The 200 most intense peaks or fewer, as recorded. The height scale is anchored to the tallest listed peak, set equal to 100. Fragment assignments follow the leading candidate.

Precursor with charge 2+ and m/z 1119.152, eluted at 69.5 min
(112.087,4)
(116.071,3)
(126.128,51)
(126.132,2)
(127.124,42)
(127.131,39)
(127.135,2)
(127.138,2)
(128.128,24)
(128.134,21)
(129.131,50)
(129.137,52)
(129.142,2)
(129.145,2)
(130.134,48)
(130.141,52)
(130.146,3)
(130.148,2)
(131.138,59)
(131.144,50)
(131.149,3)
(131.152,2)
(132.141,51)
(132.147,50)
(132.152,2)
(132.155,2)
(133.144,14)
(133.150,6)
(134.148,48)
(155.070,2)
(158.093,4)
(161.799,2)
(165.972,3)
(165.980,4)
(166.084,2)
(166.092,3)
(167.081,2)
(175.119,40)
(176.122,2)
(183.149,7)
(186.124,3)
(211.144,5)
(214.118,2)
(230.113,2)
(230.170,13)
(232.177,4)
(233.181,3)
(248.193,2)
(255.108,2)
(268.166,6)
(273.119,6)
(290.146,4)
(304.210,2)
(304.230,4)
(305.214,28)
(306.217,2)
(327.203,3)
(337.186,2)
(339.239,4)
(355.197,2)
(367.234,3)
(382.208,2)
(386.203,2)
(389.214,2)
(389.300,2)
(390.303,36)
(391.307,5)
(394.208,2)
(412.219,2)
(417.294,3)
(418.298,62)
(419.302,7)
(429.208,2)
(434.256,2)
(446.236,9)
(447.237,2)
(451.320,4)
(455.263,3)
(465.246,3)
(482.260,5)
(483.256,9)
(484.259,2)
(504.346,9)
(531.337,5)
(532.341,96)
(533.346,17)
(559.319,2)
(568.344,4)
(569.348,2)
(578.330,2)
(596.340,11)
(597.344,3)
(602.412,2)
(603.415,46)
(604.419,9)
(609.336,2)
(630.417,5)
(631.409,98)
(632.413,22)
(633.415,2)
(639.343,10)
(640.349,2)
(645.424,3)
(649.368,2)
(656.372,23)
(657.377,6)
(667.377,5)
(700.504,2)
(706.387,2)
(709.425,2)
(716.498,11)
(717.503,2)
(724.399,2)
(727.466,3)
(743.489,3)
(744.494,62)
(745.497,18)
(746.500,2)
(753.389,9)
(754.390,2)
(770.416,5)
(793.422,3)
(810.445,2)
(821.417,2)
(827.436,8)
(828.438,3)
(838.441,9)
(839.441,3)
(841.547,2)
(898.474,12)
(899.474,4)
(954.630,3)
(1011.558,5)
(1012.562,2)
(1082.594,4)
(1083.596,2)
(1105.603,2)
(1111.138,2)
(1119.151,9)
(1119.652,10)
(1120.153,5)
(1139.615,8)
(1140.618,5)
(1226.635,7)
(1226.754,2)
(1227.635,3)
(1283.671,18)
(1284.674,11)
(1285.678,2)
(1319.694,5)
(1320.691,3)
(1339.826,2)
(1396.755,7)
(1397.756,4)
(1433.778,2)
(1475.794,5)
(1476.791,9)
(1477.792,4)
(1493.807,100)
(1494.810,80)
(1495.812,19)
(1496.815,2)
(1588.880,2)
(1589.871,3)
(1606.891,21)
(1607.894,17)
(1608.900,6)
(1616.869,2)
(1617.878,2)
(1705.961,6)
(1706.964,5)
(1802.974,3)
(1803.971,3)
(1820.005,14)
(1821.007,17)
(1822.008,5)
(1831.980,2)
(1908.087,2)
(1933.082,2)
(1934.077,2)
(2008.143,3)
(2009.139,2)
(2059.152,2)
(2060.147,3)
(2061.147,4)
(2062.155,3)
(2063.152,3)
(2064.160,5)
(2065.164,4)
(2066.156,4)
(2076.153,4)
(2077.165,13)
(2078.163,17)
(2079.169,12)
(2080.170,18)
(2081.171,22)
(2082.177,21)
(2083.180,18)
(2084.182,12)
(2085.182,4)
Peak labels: 1493.807 y16+, 631.409 b3+, 532.341 b2+, 1494.810 y16+ 13C, 744.494 b4+, 418.298 b1+, 131.138 tag reporter, 129.137 tag reporter, 130.141 tag reporter, 126.128 tag reporter, 132.141 tag reporter, 132.147 tag reporter, 129.131 tag reporter, 131.144 tag reporter, 130.134 tag reporter, 134.148 tag reporter, 603.415 a3+, 127.124 tag reporter, 175.119 y1+, 127.131 tag reporter, 390.303 a1+, 305.214 whole tag, 128.128 tag reporter, 656.372 y6+, 632.413 b3+ 13C, 1606.891 y17+, 128.134 tag reporter, 1495.812 y16+ 13C2, 1283.671 y14+, 745.497 b4+ 13C, 1607.894 y17+ 13C, 533.346 b2+ 13C, 1821.007 y19+ 13C, 1820.005 y19+, 133.144 tag reporter, 898.474 y9+, 716.498 a4+, 1284.674 y14+ 13C, 1119.652 precursor++ 13C, 639.343 y6-NH3+, 604.419 a3+ 13C, 446.236 y4+, 753.389 y7-NH3+, 1476.791 y16-NH3+, 483.256 internal PLGSGA, 504.346 a2+, 1119.151 precursor++, 827.436 y8+, 1139.615 y12+, 183.149 internal LP-CO, 419.302 b1+ 13C, 1396.755 y15+, 1705.961 y18+, 133.150 tag reporter, 273.119 y2-NH3+, 268.166 internal PLG, 1608.900 y17+ 13C2, 657.377 y6+ 13C, 211.144 internal LP, 1822.008 y19+ 13C2, 391.307 a1+ 13C, 1011.558 y10+, 1140.618 y12+ 13C, 1475.794 y16-H2O+, 1120.153 precursor++ 13C2, 770.416 y7+, 482.260 internal PLGVD, 1706.964 y18+ 13C, 1397.756 y15+ 13C, 899.474 y9+ 13C, 1082.594 y11+, 290.146 y2+, 112.087 Imm-R-NH3, 158.093 y1-NH3+, 1477.792 y16-NH3+ 13C, 828.438 y8+ 13C, 186.124 internal NV-CO, 727.466 b4-NH3+, 954.630 b6+, 1802.974 y19-NH3+, 367.234 internal PLGV, 327.203 internal NVL, 130.146 tag reporter, 131.149 tag reporter, 1803.971 y19-NH3+ 13C, 1589.871 y17-NH3+, 717.503 a4+ 13C, 754.390 y7-NH3+ 13C, 429.208 y4-NH3+, 1012.562 y10+ 13C, 132.152 tag reporter, 1285.678 y14+ 13C2, 559.319 y5+, 746.500 b4+ 13C2, 126.132 tag reporter, 214.118 internal NV, 355.197 internal PLGS, 841.547 b5+, 1588.880 y17-H2O+, 633.415 b3+ 13C2, 131.152 tag reporter, 447.237 y4+ 13C, 129.142 tag reporter, 129.145 tag reporter, 130.148 tag reporter, 127.138 tag reporter, 132.155 tag reporter, 382.208 internal GNPL, 389.214 y3+, 1339.826 b11+, 640.349 y6-NH3+ 13C, 412.219 internal PLGSG, 484.259 internal PLGSGA 13C, 1496.815 y16+ 13C3, 1083.596 y11+ 13C, 306.217 whole tag 13C, 176.122 y1+ 13C, 127.135 tag reporter, 1226.754 b10+
Best match: [+304.2071]-INVLPLGSGAIAGNPLGVDR
Confidence in the match: firm
Modified residues: a TMTpro tag on the N-terminus; Chemical formula: C93[13C]7H170N26[15N]2O29; Explained intensity: 84%; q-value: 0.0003; Measured neutral mass: 2236.289 Da

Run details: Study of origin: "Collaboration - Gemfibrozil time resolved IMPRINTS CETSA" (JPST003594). Species of origin: Homo sapiens. PC3 cells treated with gemfibrozil or DMSO, heat-challenged at several temperatures, soluble proteins digested, TMT16 labelled and pooled per temperature, fractionated offline, analysed on a Q Exactive. The protease here was trypsin. The mass spectrometer used was Q Exactive, with HCD as the fragmentation method.